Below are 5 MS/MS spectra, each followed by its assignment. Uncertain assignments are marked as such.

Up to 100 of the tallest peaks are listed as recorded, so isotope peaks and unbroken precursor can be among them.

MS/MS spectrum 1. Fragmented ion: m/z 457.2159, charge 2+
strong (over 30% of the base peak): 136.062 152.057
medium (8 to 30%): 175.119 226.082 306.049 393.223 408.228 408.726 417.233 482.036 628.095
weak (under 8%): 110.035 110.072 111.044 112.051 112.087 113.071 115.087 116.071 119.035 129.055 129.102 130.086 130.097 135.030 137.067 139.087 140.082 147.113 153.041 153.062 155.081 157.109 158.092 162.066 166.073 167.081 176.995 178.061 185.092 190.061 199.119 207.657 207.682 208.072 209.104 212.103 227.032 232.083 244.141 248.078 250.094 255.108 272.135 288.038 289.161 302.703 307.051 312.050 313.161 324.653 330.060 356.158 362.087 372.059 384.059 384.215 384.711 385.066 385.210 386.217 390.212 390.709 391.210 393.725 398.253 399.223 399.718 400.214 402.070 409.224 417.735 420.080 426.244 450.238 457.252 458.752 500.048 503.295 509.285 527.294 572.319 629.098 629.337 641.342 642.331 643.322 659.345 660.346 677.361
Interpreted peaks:
m/z 175.119: y1 +R
m/z 289.161: y2 +N
m/z 390.212: y3 +T
m/z 503.295: y4 +I
m/z 244.141: b2 +RS
m/z 157.109: y1-H2O
m/z 158.092: y1-NH3
m/z 272.135: y2-NH3
m/z 572.319: y5-H3PO4
m/z 659.345: y6-H3PO4
m/z 313.161: b3-H3PO4
m/z 426.244: b4-H3PO4
m/z 527.294: b5-H3PO4
m/z 641.342: b6-H3PO4
m/z 408.228: parent-H3PO4^2+
m/z 112.087: imm. R-NH3
m/z 408.726: parent-H3PO4^2+ M+1
m/z 409.224: parent-H3PO4^2+ M+2
m/z 660.346: y6-H3PO4 M+1
Leading candidate: RSS[+79.9663]ITNR 85%

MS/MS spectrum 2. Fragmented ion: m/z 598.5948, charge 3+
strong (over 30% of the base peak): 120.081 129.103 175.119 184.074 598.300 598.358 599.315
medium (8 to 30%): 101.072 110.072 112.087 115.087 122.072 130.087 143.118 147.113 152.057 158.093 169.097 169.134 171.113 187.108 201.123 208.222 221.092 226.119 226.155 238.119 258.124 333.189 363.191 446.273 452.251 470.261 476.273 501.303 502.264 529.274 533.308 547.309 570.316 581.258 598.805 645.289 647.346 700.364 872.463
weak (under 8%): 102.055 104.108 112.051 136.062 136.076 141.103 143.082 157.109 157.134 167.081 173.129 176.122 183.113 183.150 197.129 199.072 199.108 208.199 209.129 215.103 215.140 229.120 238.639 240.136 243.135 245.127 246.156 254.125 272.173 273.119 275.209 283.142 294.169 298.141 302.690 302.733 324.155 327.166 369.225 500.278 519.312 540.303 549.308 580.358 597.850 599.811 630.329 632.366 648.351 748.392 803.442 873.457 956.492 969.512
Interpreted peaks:
m/z 175.119: y1 +R
m/z 333.189: y3 +AS
m/z 446.273: y4 +I
m/z 533.308: y5 +S
m/z 647.346: y6 +N
m/z 748.392: y7 +T
m/z 294.169: b2 +RH
m/z 645.289: b5 +S[+79.9663]LA
m/z 157.109: y1-H2O
m/z 158.093: y1-NH3
m/z 245.127: y2-NH3
m/z 630.329: y6-NH3
m/z 363.191: b3-H3PO4
m/z 476.273: b4-H3PO4
m/z 238.639: b4-H3PO4^2+
m/z 547.309: b5-H3PO4
m/z 110.072: imm. H
m/z 112.087: imm. R-NH3
m/z 120.081: imm. F
m/z 176.122: y1 M+1
m/z 648.351: y6 M+1
Leading candidate: RHS[+79.9663]LAS[+79.9663]SFTNSIASR 50% or RHS[+79.9663]LASS[+79.9663]FTNSIASR 45%
The doubt is over which residue is modified.

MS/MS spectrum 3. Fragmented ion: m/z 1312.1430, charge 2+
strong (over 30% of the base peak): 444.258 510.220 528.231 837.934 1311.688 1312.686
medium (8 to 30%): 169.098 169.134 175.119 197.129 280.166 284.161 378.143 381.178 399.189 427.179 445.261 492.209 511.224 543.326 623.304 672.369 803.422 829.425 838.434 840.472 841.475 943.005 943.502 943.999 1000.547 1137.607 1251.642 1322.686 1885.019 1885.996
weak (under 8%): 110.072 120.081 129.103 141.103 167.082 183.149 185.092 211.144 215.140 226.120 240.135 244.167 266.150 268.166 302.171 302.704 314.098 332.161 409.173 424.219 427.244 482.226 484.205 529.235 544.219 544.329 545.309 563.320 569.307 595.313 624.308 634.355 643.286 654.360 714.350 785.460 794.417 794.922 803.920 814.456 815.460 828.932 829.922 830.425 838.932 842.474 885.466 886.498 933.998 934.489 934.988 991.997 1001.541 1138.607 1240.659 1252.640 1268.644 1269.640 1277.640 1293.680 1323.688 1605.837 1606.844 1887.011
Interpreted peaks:
m/z 175.119: y1 +R
m/z 444.258: y4 +PAT
m/z 543.326: y5 +V
m/z 672.369: y6 +E
m/z 785.460: y7 +I
m/z 886.498: y8 +T
m/z 1000.547: y9 +N
m/z 1137.607: y10 +H
m/z 1251.642: y11 +N
m/z 1322.686: y12 +A
m/z 1605.837: y15 +PSV
m/z 803.422: y15^2+
m/z 991.997: y18^2+ +PLS[+79.9663]
m/z 314.098: b3 +[-17.0265]-QDS
m/z 427.179: b4 +L
m/z 528.231: b5 +T
m/z 654.360: y6-H2O
m/z 794.417: y15-H2O^2+
m/z 794.922: y15-NH3^2+
m/z 837.934: y16-H3PO4^2+
m/z 1885.019: y18-H3PO4
m/z 943.005: y18-H3PO4^2+
m/z 409.173: b4-H2O
m/z 510.220: b5-H2O
m/z 623.304: b6-H2O
m/z 399.189: a4
m/z 141.103: int PA-CO
m/z 167.082: int PS-H2O
m/z 169.098: int PA
m/z 169.134: int VP-CO
m/z 183.149: int IP-CO
m/z 185.092: int PS
m/z 197.129: int VP
m/z 211.144: int IP
m/z 215.140: int LT
m/z 266.150: int PSV-H2O
m/z 268.166: int VPA
m/z 284.161: int PSV
m/z 302.171: int SLT
m/z 378.143: int PLS[+79.9663]
m/z 110.072: imm. H
m/z 445.261: y4 M+1
m/z 511.224: b5-H2O M+1
m/z 529.235: b5 M+1
m/z 544.329: y5 M+1
m/z 624.308: b6-H2O M+1
m/z 803.920: y15^2+ M+1
m/z 838.434: y16-H3PO4^2+ M+1
m/z 838.932: y16-H3PO4^2+ M+2
m/z 943.502: y18-H3PO4^2+ M+1
m/z 943.999: y18-H3PO4^2+ M+2
m/z 1138.607: y10 M+1
m/z 1252.640: y11 M+1
m/z 1323.688: y12 M+1
m/z 1606.844: y15 M+1
Leading candidate: [-17.0265]-QDSLTIPLS[+79.9663]PSVANHNTIEVPATR 98%

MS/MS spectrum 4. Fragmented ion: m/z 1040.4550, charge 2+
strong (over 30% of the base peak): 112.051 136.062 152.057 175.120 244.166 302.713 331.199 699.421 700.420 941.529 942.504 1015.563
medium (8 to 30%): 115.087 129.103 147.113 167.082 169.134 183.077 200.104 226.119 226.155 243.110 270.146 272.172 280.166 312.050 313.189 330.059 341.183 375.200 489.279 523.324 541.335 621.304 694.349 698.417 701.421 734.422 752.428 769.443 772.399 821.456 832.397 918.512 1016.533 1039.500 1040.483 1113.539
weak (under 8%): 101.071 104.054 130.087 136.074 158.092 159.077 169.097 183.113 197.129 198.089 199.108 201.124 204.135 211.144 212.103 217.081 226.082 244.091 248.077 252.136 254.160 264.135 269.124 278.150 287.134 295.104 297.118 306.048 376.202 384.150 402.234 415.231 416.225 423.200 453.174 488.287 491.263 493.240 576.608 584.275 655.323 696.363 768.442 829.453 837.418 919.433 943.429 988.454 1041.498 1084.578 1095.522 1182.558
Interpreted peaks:
m/z 147.113: y1 +K
m/z 244.166: y2 +P
m/z 331.199: y3 +S
m/z 541.335: y5 +PI
m/z 752.428: y7 +PN
m/z 919.433: y8 +S[+79.9663]
m/z 1113.539: y10 +PP
m/z 201.124: b2 +LS
m/z 129.103: y1-H2O
m/z 130.087: y1-NH3
m/z 226.155: y2-H2O
m/z 313.189: y3-H2O
m/z 523.324: y5-H2O
m/z 734.422: y7-H2O
m/z 821.456: y8-H3PO4
m/z 918.512: y9-H3PO4
m/z 1015.563: y10-H3PO4
m/z 1095.522: y10-H2O
m/z 1182.558: y11-H3PO4
m/z 183.113: b2-H2O
m/z 270.146: b3-H2O
m/z 341.183: b4-H2O
m/z 584.275: b7-NH3
m/z 200.104: int GAA
m/z 243.110: int ANG
m/z 101.071: imm. Q
Leading candidate: LSSANGAAQS[+79.9663]PPS[+79.9663]PNPISPK 85%

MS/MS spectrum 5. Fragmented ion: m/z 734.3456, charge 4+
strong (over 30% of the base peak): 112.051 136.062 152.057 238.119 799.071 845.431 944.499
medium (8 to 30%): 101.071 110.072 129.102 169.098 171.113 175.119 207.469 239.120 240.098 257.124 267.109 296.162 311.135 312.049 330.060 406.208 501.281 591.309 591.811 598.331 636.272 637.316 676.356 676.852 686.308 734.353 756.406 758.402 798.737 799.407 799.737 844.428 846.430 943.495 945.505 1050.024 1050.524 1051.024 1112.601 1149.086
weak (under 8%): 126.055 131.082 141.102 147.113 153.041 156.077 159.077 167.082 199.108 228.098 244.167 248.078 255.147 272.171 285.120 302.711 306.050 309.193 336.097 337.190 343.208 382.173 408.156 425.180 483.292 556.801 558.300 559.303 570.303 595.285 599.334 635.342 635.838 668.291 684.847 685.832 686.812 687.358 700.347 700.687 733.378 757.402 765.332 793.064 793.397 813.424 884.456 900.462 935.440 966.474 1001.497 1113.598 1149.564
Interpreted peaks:
m/z 175.119: y1 +R
m/z 272.171: y2 +P
m/z 501.281: y4 +TQ
m/z 598.331: y5 +P
m/z 813.424: y7 +SQ
m/z 900.462: y8 +S
m/z 1001.497: y9 +T
m/z 1050.024: y20^2+
m/z 700.347: y20^3+
m/z 1149.086: y22^2+ +PT
m/z 798.737: y23^3+ +P
m/z 159.077: b2 +GT
m/z 255.147: y2-NH3
m/z 228.098: b3-H2O
m/z 131.082: a2
m/z 101.071: imm. Q
m/z 110.072: imm. H
m/z 599.334: y5 M+1
m/z 700.687: y20^3+ M+1
m/z 799.071: y23^3+ M+1
m/z 799.407: y23^3+ M+2
m/z 799.737: y23^3+ M+3
m/z 1050.524: y20^2+ M+1
m/z 1051.024: y20^2+ M+2
Leading candidate: GTSS[+79.9663]QPPTPAGPRPPSHSNTSSQPTQPR 35% or GTS[+79.9663]SQPPTPAGPRPPSHSNTSSQPTQPR 30% or GTSSQPPT[+79.9663]PAGPRPPSHSNTSSQPTQPR 20% or GT[+79.9663]SSQPPTPAGPRPPSHSNTSSQPTQPR 5%
The doubt is over which residue is modified.

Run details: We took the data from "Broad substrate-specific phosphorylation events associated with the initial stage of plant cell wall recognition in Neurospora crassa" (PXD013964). The origin of the sample is Neurospora crassa. The proteins were cleaved with trypsin. Instrument of acquisition: Q Exactive.